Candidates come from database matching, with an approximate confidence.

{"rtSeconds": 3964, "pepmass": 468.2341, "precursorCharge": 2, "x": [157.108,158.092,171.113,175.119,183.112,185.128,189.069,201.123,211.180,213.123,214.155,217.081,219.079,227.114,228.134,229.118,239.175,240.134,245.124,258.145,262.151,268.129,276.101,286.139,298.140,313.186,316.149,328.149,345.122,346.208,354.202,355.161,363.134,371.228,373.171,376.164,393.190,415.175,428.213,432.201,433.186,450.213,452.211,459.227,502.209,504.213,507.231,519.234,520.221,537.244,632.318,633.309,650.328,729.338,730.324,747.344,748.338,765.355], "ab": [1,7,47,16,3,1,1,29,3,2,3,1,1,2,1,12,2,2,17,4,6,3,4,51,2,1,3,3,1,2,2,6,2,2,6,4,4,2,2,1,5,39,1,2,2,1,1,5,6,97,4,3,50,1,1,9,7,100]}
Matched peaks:
  175.119 y1
  262.151 y2
  393.190 y3
  450.213 y4
  537.244 y5
  650.328 y6
  765.355 y7
  171.113 b2
  286.139 b3
  157.108 y1-H2O
  158.092 y1-NH3
  245.124 y2-NH3
  376.164 y3-NH3
  432.201 y4-H2O
  433.186 y4-NH3
  519.234 y5-H2O
  520.221 y5-NH3
  632.318 y6-H2O
  747.344 y7-H2O
  268.129 b3-H2O
  258.145 a3
  459.227 precursor-H2O²⁺
  183.112 LS-H2O internal
  189.069 GM internal
  201.123 LS internal
  219.079 MS internal
  229.118 ID internal
  276.101 SGM internal
  298.140 DLS-H2O internal
  316.149 DLS internal
  363.134 SGMS internal
  373.171 DLSG internal
Leading candidate: GIDLSGMSR (prob. 0.99)
Mass error: -0.6 ppm; Intensity explained: 91%; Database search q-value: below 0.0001; Neutral mass: 934.454 Da; Stretches of unproven order: G1-I2

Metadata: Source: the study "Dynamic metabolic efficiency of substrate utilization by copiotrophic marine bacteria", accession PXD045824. The study's record names Alteromonas macleodii and Ruegeria pomeroyi DSS-3. Recorded for this sample: strain: DSS-3; material: cells; medium: glucose + acetate. Digest: trypsin. Instrument | Orbitrap Fusion.